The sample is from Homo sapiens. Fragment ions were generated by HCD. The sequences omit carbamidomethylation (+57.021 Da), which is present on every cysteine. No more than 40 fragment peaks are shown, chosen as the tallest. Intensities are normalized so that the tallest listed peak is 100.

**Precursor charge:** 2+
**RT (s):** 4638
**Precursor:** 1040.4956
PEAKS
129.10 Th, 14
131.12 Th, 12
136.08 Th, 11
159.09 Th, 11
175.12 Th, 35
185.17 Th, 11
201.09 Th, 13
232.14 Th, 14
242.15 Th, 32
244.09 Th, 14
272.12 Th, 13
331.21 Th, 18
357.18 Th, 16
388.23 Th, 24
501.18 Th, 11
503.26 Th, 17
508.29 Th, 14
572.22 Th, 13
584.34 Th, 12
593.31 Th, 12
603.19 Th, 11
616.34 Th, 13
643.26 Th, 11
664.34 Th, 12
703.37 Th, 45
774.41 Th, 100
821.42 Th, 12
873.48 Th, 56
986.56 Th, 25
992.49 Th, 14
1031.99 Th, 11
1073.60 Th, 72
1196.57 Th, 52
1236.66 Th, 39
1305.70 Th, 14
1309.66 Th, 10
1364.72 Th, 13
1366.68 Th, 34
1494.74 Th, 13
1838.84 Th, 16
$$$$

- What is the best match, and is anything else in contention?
  IQDEDDQYSLVASLDNVR
ID confidence: 0.99

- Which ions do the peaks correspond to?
  136.08 imm. Y, 175.12 y1, 242.15 b2, 244.09 internal-QD, 357.18 b3, 388.23 y3, 503.26 y4, 616.34 y5, 703.37 y6, 774.41 y7, 873.48 y8, 986.56 y9, 1073.60 y10, 1236.66 y11, 1364.72 y12, 1838.84 y16

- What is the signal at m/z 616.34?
  The annotation at m/z 616.34 is y5, which stands for the last 5 residues (LDNVR), charge 1+.